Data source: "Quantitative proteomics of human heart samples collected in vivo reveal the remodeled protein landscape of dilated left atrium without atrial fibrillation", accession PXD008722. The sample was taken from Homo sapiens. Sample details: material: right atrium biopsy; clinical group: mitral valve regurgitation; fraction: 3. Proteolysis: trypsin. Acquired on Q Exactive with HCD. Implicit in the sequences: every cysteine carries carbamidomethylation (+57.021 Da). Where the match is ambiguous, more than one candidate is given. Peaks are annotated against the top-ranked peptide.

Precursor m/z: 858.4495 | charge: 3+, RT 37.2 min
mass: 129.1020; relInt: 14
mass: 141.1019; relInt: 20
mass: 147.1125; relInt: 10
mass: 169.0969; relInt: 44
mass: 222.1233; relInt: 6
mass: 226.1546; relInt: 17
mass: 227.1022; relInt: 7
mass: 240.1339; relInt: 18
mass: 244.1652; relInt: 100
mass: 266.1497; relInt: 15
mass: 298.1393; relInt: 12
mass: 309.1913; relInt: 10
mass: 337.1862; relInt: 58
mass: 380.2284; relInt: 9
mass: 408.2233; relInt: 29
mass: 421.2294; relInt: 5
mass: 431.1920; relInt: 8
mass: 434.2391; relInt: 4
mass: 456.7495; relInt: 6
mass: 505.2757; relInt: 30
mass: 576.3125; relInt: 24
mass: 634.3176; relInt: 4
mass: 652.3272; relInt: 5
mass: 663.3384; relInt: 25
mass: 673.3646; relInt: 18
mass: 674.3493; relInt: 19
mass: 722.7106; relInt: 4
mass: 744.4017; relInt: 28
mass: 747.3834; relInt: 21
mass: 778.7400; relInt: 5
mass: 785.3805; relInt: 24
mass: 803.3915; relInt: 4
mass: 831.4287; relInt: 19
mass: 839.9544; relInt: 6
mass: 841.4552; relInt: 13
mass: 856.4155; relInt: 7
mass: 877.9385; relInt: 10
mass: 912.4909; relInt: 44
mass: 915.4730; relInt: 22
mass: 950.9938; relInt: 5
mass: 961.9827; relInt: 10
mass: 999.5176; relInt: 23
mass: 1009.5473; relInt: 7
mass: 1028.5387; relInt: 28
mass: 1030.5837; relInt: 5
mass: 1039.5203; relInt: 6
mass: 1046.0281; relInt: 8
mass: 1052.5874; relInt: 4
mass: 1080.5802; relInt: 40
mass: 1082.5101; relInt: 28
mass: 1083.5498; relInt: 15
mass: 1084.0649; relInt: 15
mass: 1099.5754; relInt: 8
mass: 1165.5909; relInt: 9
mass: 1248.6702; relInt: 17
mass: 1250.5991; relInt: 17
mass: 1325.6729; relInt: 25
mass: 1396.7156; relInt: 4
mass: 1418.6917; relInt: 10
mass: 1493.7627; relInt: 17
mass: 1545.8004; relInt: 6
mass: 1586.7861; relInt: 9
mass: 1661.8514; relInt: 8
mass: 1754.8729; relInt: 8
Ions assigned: 147.1125 y1, 244.1652 y2, 674.3493 y6, 803.3915 y7, 1028.5387 y9, 1099.5754 y10, 1325.6729 y12, 663.3384 y12++, 1396.7156 y13, 1493.7627 y14, 747.3834 y14++, 1661.8514 y16, 831.4287 y16++, 915.4730 y18++, 950.9938 y19++, 999.5176 y20++, 778.7400 y24+++, 169.0969 b2, 240.1339 b3, 337.1862 b4, 408.2233 b5, 505.2757 b6, 576.3125 b7, 673.3646 b8, 744.4017 b9, 841.4552 b10, 912.4909 b11, 1009.5473 b12, 1080.5802 b13, 1248.6702 b15, 1545.8004 b18, 1165.5909 b25++, 129.1020 y1-H2O, 226.1546 y2-H2O, 785.3805 y7-H2O, 222.1233 b3-H2O, 141.1019 a2, 309.1913 a4, 380.2284 a5, 1052.5874 a13, 227.1022 int(PE), 266.1497 int(PAP), 298.1393 int(APE), 431.1920 int(PAFD), 434.2391 int(PAPAP), 652.3272 int(PEAPKE)
Best hit: PAAPAPAPAPAPAPAPEAPKEPAFDPK
Estimated probability: 0.70
Alternatives: APAPAPAPAPAPAPAPEAPKEPAFDPK, probability 0.05
These differ by one swap of neighbours.
Precursor neutral mass: 2572.327 Da